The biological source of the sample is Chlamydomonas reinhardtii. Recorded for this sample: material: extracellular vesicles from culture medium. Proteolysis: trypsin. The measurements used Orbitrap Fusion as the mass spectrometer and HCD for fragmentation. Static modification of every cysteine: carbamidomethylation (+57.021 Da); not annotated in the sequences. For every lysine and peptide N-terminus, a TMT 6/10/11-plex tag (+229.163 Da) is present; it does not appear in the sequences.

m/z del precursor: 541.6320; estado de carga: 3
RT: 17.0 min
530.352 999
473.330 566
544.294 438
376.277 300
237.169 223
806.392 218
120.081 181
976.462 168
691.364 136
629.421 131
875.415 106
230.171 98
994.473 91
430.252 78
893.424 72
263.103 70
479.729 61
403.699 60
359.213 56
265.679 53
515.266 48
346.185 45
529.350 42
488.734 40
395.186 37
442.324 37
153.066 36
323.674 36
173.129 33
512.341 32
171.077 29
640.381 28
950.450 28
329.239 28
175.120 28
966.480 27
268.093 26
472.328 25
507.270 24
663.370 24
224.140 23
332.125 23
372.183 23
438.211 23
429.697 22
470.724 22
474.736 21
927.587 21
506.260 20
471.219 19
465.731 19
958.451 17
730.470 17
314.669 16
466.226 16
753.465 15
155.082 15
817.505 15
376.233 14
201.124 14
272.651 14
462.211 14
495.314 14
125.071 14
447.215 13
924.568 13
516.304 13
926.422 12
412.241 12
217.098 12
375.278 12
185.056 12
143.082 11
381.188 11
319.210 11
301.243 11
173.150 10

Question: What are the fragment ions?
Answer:
  376.277 y1
  473.330 y2
  237.169 y2++
  530.352 y3
  265.679 y3++
  629.421 y4
  730.470 y5
  817.505 y6
  359.213 b1
  430.252 b2
  544.294 b3
  691.364 b4
  806.392 b5
  893.424 b6
  994.473 b7
  512.341 y3-H2O
  412.241 b2-H2O
  875.415 b6-H2O
  976.462 b7-H2O
  516.304 a3
  663.370 a4
  966.480 a7
  155.082 GP internal
  173.129 TV-CO internal
  201.124 TV internal
  263.103 FD internal
  120.081 imm F
  230.171 tag ion

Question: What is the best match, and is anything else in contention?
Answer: EANFDSTVGPK 99%

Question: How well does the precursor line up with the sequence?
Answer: We calculate m/z 541.6312, so the error is +1.5 ppm.

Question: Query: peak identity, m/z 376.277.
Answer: m/z 376.277 is assigned as y1, that is, the last residue (K), charge 1+.

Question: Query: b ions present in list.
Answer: b1, b2, b3, b4, b5, b6 and b7.